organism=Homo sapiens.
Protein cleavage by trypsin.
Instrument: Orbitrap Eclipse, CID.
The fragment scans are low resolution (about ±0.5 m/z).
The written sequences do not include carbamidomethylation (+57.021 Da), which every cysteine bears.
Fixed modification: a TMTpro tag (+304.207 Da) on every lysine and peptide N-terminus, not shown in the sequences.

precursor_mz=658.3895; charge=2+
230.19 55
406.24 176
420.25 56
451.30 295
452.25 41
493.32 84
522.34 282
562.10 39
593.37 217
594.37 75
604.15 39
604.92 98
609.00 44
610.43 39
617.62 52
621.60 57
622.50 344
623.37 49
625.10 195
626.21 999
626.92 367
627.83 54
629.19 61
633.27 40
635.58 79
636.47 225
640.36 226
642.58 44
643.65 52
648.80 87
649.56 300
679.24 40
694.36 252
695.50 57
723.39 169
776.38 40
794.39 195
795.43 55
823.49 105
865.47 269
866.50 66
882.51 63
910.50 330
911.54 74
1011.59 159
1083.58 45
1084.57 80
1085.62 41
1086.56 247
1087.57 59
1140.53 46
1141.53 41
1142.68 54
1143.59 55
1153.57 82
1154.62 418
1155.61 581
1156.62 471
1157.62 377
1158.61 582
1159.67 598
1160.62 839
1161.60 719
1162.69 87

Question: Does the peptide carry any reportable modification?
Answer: None.

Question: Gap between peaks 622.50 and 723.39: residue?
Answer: The distance between the peaks is 100.89, which fits the residue mass of threonine (T), 101.05.

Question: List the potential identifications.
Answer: TSETAAK, probability 99%

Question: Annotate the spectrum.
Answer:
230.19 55 n/a
406.24 176 b1+
420.25 56 n/a
451.30 295 y1+
452.25 41 y1+ 13C
493.32 84 b2+
522.34 282 y2+
562.10 39 n/a
593.37 217 y3+
594.37 75 n/a
604.15 39 n/a
604.92 98 n/a
609.00 44 n/a
610.43 39 n/a
617.62 52 n/a
621.60 57 n/a
622.50 344 b3+
623.37 49 b3+ 13C
625.10 195 n/a
626.21 999 n/a
626.92 367 n/a
627.83 54 n/a
629.19 61 n/a
633.27 40 n/a
635.58 79 n/a
636.47 225 n/a
640.36 226 n/a
642.58 44 n/a
643.65 52 n/a
648.80 87 n/a
649.56 300 precursor-H2O++
679.24 40 n/a
694.36 252 y4+
695.50 57 y4+ 13C
723.39 169 b4+
776.38 40 b5-H2O+
794.39 195 b5+
795.43 55 b5+ 13C
823.49 105 y5+
865.47 269 b6+
866.50 66 b6+ 13C
882.51 63 n/a
910.50 330 y6+
911.54 74 y6+ 13C
1011.59 159 n/a
1083.58 45 n/a
1084.57 80 n/a
1085.62 41 n/a
1086.56 247 n/a
1087.57 59 n/a
1140.53 46 n/a
1141.53 41 n/a
1142.68 54 n/a
1143.59 55 n/a
1153.57 82 n/a
1154.62 418 n/a
1155.61 581 n/a
1156.62 471 n/a
1157.62 377 n/a
1158.61 582 n/a
1159.67 598 n/a
1160.62 839 n/a
1161.60 719 n/a
1162.69 87 n/a

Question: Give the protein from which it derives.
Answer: Transport and Golgi organization protein 1 homolog (MIA3, Q5JRA6), residues 791 to 797.

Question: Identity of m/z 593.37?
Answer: At m/z 593.37 the ion is y3+, which denotes the last 3 residues (AAK), charge 1+.

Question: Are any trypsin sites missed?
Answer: The peptide contains none.